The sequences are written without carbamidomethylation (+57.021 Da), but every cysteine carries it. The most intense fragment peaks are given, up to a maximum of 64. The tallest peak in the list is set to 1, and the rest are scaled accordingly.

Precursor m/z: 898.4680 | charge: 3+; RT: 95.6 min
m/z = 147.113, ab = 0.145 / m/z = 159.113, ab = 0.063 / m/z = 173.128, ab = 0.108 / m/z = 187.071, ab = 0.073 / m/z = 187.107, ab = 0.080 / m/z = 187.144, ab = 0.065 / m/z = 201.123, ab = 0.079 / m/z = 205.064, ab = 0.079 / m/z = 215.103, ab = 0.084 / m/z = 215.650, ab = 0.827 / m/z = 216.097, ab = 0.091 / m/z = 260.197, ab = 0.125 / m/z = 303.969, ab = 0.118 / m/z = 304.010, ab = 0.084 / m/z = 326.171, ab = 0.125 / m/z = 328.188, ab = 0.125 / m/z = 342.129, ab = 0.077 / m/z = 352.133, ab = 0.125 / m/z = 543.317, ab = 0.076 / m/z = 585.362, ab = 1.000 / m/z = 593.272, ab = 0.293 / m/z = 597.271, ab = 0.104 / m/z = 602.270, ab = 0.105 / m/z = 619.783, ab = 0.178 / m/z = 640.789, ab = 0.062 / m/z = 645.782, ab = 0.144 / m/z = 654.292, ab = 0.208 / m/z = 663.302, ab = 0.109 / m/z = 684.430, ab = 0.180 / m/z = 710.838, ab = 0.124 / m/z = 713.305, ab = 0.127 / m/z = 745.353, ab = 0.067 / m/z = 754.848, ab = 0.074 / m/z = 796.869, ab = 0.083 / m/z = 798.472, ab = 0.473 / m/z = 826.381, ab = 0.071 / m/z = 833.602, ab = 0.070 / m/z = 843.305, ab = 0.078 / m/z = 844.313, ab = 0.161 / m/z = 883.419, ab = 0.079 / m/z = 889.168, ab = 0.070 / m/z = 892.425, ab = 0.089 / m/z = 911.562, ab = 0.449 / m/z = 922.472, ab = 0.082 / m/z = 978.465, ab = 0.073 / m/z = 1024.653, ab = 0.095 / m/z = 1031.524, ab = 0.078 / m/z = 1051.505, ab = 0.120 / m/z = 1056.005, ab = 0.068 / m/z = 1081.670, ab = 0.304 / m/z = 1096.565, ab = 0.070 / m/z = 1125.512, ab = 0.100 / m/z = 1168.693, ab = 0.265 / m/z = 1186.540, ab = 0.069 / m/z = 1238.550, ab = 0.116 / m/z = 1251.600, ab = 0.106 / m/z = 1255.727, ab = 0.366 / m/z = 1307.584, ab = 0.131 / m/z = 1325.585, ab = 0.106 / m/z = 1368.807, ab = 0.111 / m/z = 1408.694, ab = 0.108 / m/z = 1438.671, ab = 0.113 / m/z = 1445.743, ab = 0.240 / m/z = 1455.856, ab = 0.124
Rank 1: GASISHCPNSNLSLSSGLLNVPEVLK
Reliability: 99%
Alternatives: n/a
Error: -1.2 ppm
Explained intensity: 56%
Cleavages seen: 14 of 25
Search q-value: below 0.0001
Order not shown by the fragments: G1-S3, I4-C7, P8-L12, P22-V24
Matched peaks: 147.113 [y1]; 173.128 [internal SI-CO]; 201.123 [internal SI]; 216.097 [b3]; 260.197 [y2]; 326.171 [internal VPE]; 585.362 [y5]; 619.783 [b12^2]; 654.292 [b13-H2O^2]; 663.302 [b13^2]; 684.430 [y6]; 710.838 [b14-H2O^2]; 713.305 [b7]; 754.848 [b15-NH3^2]; 798.472 [y7]; 826.381 [b17-H2O^2]; 883.419 [b18-NH3^2]; 911.562 [y8]; 1024.653 [y9]; 1081.670 [y10]; 1168.693 [y11]; 1238.550 [b12]; 1255.727 [y12]; 1307.584 [b13-H2O]; 1325.585 [b13]; 1368.807 [y13]; 1438.671 [b14]; 1455.856 [y14]

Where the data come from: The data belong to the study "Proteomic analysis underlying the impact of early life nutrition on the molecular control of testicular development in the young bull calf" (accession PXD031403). Sample: Bos taurus. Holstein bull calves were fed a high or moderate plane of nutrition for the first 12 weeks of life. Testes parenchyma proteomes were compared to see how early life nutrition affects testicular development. Sample details: material: testes parenchyma. The peptides result from digestion with trypsin. Peptides were fragmented with HCD and the spectra were recorded on Q Exactive.